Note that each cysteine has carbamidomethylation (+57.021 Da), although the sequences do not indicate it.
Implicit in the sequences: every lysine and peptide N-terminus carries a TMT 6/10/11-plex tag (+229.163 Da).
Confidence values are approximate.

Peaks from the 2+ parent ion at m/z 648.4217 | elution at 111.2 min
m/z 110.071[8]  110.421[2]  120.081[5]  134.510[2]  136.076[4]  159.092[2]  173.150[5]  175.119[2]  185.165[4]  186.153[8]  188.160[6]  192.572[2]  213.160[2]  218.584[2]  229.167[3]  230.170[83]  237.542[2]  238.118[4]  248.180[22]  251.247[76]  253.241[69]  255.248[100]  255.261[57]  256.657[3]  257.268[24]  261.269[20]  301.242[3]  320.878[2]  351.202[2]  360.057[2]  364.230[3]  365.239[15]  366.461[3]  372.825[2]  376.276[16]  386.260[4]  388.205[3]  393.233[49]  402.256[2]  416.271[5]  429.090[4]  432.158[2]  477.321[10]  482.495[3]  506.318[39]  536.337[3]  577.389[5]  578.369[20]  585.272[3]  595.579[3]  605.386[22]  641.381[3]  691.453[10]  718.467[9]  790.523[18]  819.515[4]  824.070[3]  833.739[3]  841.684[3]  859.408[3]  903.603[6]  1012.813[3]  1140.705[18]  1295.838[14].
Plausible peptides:
1. YIVLTTK (99%)
Modified residues: only the fixed ones
Bond coverage: 6 of 6
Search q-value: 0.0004
Protein match: alpha-L-fucosidase (A0A3Q2CRW9)
Location: 119-125
Neutral mass: 1294.829 Da
Residues whose order the peaks leave open: none
Fragment ions: 136.076 Imm-Y | 230.170 intact tag | 365.239 a1 | 376.276 y1 | 393.233 b1 | 477.321 y2 | 506.318 b2 | 577.389 a3 | 578.369 y3 | 605.386 b3 | 691.453 y4 | 718.467 b4 | 790.523 y5 | 819.515 b5 | 903.603 y6 | 1295.838 p

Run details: The sample was obtained from Cyprinodon variegatus. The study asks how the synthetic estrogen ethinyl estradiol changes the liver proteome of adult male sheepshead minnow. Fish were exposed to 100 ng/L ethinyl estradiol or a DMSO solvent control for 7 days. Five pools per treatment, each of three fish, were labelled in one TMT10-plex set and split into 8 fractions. Sample details: run type: fraction series; material: liver; sex: male; TMT mix: 5 ethinyl estradiol 100 ng/L pools and 5 solvent control (DMSO) pools; time: 7 days exposure. The enzyme used for digestion was trypsin. Run on LTQ Orbitrap Elite.